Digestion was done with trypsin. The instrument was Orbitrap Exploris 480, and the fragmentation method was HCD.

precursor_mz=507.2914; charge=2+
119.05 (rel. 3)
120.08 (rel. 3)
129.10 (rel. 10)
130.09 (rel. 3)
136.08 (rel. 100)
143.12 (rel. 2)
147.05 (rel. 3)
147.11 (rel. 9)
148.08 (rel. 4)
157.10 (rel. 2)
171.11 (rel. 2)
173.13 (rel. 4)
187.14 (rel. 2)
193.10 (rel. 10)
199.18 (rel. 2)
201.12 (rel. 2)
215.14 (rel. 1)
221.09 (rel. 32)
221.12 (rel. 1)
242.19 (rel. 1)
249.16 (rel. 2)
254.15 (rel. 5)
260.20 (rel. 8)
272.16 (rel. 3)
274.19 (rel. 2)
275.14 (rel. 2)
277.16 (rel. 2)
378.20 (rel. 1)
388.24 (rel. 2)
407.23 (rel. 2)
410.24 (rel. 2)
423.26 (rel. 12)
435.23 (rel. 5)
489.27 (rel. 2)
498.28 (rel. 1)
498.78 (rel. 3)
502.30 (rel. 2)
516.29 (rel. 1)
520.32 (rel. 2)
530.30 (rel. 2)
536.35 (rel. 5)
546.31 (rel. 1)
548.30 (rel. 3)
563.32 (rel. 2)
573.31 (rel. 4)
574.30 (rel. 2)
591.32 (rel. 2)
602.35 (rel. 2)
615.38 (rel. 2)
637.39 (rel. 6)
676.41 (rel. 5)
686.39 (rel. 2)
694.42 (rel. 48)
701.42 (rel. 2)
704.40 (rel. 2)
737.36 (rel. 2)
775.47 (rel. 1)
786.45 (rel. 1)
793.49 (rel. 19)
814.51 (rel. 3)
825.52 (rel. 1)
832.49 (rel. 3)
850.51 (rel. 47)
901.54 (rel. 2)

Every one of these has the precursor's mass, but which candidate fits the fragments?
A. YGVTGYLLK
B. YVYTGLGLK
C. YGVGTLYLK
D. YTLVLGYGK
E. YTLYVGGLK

Answer: C

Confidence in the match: 99%
Explained peaks:
mz,ion
129.10,y1-H2O+
130.09,y1-NH3+
136.08,imm. Y
147.11,y1+
157.10,int(GV)
187.14,int(TL-CO)
193.10,a2+
215.14,int(TL)
221.09,b2+
242.19,y2-H2O+
249.16,int(LY-CO)
254.15,int(GTL-H2O)
260.20,y2+
272.16,int(GTL)
277.16,int(LY)
378.20,int(TLY)
388.24,y7-H2O++
423.26,y3+
435.23,int(GTLY)
498.78,prec-NH3++
536.35,y4+
563.32,a6+
573.31,b6-H2O+
591.32,b6+
637.39,y5+
676.41,y6-H2O+
694.42,y6+
775.47,y7-H2O+
793.49,y7+
832.49,y8-H2O+
850.51,y8+
Likely interfering peptide: TVIVLDNLK, 2+, precursor 507.82. Ions: b2+ 201.12, y4+ 489.27, y5+ 602.35, y6+ 701.42, y7+ 814.51